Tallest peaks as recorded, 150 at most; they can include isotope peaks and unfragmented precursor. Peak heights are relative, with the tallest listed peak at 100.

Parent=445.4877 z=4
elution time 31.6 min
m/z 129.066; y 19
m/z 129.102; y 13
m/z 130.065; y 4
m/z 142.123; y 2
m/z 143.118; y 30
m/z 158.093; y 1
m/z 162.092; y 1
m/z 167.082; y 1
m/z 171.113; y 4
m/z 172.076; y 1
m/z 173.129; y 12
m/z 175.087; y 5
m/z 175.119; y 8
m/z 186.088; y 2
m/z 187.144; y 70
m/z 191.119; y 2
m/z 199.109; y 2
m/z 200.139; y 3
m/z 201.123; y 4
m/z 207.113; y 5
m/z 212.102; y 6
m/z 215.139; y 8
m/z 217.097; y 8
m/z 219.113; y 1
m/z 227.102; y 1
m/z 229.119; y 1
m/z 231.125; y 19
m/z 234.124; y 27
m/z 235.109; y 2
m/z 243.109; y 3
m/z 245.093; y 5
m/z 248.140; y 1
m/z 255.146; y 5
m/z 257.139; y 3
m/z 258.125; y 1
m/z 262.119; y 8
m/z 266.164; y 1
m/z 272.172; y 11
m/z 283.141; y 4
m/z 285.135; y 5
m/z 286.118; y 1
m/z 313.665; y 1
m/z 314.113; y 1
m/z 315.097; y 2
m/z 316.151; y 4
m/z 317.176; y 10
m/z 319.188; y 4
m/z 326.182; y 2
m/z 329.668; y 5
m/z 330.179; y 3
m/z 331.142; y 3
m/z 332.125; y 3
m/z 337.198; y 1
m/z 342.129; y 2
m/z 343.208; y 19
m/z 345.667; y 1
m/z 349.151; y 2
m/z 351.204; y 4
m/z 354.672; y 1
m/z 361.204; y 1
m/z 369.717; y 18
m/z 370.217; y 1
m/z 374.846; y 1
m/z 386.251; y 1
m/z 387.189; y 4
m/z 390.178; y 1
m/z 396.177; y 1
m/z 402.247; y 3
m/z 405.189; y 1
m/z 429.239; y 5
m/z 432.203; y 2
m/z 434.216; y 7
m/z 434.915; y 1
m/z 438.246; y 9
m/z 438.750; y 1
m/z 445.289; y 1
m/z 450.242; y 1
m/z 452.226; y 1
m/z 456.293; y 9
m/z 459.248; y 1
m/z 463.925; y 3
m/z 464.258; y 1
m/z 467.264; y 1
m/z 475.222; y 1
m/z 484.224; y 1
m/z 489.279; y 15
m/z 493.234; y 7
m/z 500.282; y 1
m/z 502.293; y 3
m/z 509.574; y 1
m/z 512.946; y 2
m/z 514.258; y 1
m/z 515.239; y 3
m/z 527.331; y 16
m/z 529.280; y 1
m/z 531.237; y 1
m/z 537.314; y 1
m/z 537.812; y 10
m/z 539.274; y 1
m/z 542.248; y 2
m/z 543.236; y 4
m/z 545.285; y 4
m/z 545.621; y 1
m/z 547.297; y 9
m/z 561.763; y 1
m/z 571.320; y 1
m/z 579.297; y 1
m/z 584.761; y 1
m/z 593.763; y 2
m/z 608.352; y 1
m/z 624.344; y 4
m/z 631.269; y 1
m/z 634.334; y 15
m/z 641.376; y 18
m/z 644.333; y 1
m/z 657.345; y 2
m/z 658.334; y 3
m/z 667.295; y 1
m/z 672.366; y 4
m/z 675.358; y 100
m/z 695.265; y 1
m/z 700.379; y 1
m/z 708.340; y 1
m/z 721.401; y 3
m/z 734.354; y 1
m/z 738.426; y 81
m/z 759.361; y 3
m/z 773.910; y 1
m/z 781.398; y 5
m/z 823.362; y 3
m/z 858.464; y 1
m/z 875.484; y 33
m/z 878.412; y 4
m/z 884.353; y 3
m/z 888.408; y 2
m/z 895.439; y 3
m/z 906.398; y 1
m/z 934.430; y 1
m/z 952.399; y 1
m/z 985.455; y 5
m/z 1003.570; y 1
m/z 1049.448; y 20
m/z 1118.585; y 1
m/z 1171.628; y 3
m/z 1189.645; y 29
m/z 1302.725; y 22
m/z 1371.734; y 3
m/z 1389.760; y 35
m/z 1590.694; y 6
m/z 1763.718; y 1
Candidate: GANFSLDAKHPNALAPR
Confidence in the match: 0.99
PTMs: none | Elemental formula: C78H123N25O23 | Explained intensity: 49% | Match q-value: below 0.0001 | Order not fixed by the main ion series: G1-A2
Fragment annotation:
129.066 → b2+
158.093 → y1-NH3+
173.129 → internal-SL-CO
175.119 → y1+
186.088 → internal-AN
200.139 → internal-AK
201.123 → internal-SL
207.113 → internal-FS-CO
212.102 → internal-PN
217.097 → internal-FS-H2O
229.119 → internal-LD
234.124 → internal-NF-CO
235.109 → internal-FS
243.109 → b3+
255.146 → y2-NH3+
262.119 → internal-NF
272.172 → y2+
283.141 → internal-PNA
316.151 → internal-SLD
326.182 → y3-NH3+
331.142 → internal-NFS-H2O
337.198 → internal-AKH
343.208 → y3+
349.151 → internal-NFS
361.204 → y7-NH3++
369.717 → y7++
370.217 → y7++ M+1
387.189 → internal-SLDA
390.178 → b4+
434.915 → y12+++
438.246 → y8++
438.750 → y8++ M+1
452.226 → internal-DAKH
456.293 → y4+
463.925 → y13+++
464.258 → y13+++ M+1
467.264 → internal-PNALA
502.293 → y9++
512.946 → y14+++
527.331 → y5+
537.812 → y10++
624.344 → y6-NH3+
641.376 → y6+
721.401 → y7-NH3+
738.426 → y7+
858.464 → y8-NH3+
875.484 → y8+
1171.628 → y11-H2O+
1189.645 → y11+
1302.725 → y12+
1389.760 → y13+

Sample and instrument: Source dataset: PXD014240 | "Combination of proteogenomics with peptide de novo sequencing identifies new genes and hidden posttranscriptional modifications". Sampled organism(s): Sordaria macrospora. Sample conditions: strain: R19027 (wild type); genotype: wild type; genome: PRJNA391581; material: mycelium; time: 7 days; medium: BMM liquid medium; method: trypsin digestion, pH 8. Proteins were subjected to digestion with trypsin.